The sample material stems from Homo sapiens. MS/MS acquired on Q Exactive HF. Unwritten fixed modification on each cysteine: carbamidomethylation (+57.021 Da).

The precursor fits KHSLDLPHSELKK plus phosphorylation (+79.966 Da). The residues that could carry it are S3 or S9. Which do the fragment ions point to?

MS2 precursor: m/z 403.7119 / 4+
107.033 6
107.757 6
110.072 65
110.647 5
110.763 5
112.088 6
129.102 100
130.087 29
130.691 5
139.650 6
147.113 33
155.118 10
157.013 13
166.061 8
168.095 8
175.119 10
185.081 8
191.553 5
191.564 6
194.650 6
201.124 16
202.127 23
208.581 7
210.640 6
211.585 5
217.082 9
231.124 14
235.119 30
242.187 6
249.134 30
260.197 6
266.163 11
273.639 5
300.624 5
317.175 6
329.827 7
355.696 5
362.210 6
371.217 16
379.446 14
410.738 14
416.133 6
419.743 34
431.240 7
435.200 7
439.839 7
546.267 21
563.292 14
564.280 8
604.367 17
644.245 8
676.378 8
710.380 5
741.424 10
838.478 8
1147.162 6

A fit to y5(3+) at 202.127, y7(2+) at 419.743 and y5 at 604.367 is obtained with S3 and not with S9. It sits on S3: KHS(ph)LDLPHSELKK.

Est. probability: 0.98
Labelled peaks: 147.113: y1, 194.650: y3(2+), 604.367: y5, 202.127: y5(3+), 741.424: y6, 371.217: y6(2+), 838.478: y7, 419.743: y7(2+), 266.163: b2, 217.082: b3(2+), 129.102: y1-H2O, 130.087: y1-NH3, 362.210: y6-H2O(2+), 410.738: y7-H2O(2+), 249.134: b2-NH3, 416.133: b3-NH3, 168.095: b3-H3PO4(2+), 563.292: b5-H3PO4, 644.245: b5-NH3, 676.378: b6-H3PO4, 235.119: int PH, 242.187: int LK, 564.280: int PHSEL, 110.072: imm. H